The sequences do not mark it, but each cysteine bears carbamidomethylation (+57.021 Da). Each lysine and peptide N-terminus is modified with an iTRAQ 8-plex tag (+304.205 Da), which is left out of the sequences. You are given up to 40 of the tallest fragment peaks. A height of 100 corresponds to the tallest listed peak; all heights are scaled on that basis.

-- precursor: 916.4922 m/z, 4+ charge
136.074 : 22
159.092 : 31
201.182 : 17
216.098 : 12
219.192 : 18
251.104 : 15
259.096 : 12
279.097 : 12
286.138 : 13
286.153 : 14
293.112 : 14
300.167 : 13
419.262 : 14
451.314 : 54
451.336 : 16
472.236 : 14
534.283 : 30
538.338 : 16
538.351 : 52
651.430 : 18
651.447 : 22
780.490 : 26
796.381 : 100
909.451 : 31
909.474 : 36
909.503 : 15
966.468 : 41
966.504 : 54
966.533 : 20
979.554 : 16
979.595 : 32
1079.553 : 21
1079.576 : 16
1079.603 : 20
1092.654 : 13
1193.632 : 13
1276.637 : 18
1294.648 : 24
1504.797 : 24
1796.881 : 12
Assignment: NDFDLGLNTLDYEVWLGDVSIGAAELSK
Confidence: confident
Modifications: only the fixed ones | Chemical formula: C151[13C]14H256N38[15N]2O53 | Theoretical neutral mass: 3661.8977 Da | Matched intensity: 63% | Backbone bonds with an ion: 14 of 27 | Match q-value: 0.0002 | Protein match: Water stress and hypersensitive response domain-containing protein (Ahy_B03g068344, A0A445A9D6) | Location: 211-238 | Protein's organism: Arachis hypogaea | Measured neutral mass: 3661.940 Da | Residues whose order the peaks leave open: F3-D4, L10-S20, G22-A24
Fragment annotation: 451.31 y(1), 538.35 y(2), 651.43 y(3), 780.49 y(4), 979.55 y(7), 1092.65 y(8), 419.26 b(1), 534.28 b(2), 796.38 b(4), 909.45 b(5), 966.47 b(6), 1079.58 b(7), 1193.63 b(8), 1294.65 b(9), 1276.64 b(9)-H2O, 1796.88 b(13)-H2O, 216.10 internal NT, 251.10 internal DY-CO, 279.10 internal DY, 286.14 internal DLG, 286.15 internal VW, 293.11 internal YE, 136.07 imm Y, 159.09 imm W

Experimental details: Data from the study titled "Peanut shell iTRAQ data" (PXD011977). Species of origin: Arachis hypogaea. The sample: run type: fraction series; material: shell; extract: high-pH reversed-phase peptide fraction; itraq channels: mixed treatment conditions. Peptides were generated by digestion with trypsin. Data acquired on TripleTOF 5600.